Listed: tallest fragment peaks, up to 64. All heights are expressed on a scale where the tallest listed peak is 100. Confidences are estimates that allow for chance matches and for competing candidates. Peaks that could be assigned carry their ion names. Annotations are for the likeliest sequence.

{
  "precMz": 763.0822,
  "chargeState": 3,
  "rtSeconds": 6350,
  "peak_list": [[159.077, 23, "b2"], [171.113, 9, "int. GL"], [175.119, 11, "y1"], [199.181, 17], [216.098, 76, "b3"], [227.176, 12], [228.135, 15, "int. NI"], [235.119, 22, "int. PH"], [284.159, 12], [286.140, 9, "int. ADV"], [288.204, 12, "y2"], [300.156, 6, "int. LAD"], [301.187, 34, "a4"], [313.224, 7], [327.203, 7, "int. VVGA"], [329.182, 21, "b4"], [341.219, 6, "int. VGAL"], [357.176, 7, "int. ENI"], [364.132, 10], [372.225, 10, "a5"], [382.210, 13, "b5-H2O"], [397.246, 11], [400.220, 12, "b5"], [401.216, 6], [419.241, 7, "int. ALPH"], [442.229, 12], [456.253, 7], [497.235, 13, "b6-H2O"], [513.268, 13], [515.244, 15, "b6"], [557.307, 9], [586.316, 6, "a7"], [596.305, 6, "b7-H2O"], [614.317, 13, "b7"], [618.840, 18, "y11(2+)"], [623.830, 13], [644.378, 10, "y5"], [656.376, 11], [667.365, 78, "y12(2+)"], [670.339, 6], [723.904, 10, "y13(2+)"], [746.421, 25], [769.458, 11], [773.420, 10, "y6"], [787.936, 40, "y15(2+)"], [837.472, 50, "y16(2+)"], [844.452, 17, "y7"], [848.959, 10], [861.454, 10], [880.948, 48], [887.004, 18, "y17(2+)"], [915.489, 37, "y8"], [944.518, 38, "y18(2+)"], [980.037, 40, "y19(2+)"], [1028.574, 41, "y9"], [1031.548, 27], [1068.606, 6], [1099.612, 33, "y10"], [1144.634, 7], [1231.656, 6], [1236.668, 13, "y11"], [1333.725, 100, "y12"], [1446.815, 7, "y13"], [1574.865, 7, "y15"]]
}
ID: TGGLADVVGALPHALAAENIELR (confidence 0.99)
Elemental formula: C100H167N29O32 | Explained intensity: 76% | Backbone bonds with an ion: 18 of 22 | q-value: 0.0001 | Neutral mass: 2286.225 Da | Order not fixed by the main ion series: T1-G2, G9-A10, N19-E21

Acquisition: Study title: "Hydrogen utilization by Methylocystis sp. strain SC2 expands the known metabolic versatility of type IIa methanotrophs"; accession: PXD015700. The sample was obtained from Methylocystis hydrogenophila. Cell pellets lysed by sonication in 2% sodium deoxycholate with TCEP at 95 °C, alkylated with iodoacetamide, digested with LysC and trypsin, SDC removed with TFA, C18 desalted; label-free LC-MS/MS on Q Exactive. Recorded for this sample: strain: SC2; material: cells. Digestion protease: trypsin. Instrument: Q Exactive.